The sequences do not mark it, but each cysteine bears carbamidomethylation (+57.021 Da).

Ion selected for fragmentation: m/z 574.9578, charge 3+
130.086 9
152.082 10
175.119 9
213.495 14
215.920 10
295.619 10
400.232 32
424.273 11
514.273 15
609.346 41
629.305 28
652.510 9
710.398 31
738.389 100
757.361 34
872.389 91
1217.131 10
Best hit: RPVAANEIDGADNPAGR
Assignment confidence: 99%
Modifications: none | Formula: C70H115N25O26 | Calculated monoisotopic mass: 1721.8445 Da | Precursor error: +4.1 ppm | Protein: Membrane protein (RSA3_01720, A0A147FBW6) | Residues: 370-386 | Observed mass: 1721.852 Da
Fragment matches:
ion	m/z
y1	175.119
y4	400.232
b4	424.273
y5	514.273
b6	609.346
y6	629.305
a7	710.398
b7	738.389
y8	757.361
y9	872.389

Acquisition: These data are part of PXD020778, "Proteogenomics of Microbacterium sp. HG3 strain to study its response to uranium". The sample originates from Microbacterium sp. Experimental condition: strain: HG3. Peptides were produced with trypsin as the protease. Instrument used: Q Exactive HF.